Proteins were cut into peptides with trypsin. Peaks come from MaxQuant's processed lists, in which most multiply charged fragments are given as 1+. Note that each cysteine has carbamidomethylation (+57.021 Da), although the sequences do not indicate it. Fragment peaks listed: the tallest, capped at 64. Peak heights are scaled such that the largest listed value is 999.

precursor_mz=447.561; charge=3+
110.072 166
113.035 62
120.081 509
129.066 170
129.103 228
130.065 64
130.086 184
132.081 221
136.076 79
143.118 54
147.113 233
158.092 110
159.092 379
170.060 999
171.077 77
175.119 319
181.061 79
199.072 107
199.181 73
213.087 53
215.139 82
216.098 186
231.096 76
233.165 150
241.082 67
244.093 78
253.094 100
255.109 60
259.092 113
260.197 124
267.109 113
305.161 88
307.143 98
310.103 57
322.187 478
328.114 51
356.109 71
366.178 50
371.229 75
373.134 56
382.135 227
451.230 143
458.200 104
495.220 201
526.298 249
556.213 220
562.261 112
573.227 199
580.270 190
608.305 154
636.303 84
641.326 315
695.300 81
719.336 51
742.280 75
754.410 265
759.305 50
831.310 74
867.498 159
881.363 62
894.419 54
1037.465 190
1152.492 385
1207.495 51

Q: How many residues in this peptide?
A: 11 residues in total.

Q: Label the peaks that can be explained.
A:
mz,ion
147.113,y1
260.197,y2
526.298,y4
641.326,y5
754.410,y6
867.498,y7
216.098,b2
129.103,y1-H2O
130.086,y1-NH3
371.229,y3-H2O
199.072,b2-NH3
328.114,b3-NH3
366.178,IDH internal
373.134,NEE internal
382.135,DHE internal
495.220,IDHE internal
110.072,Imm-H

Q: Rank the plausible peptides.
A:
1) TNEELIDHEIK (0.99)

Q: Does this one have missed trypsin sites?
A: Count: 0.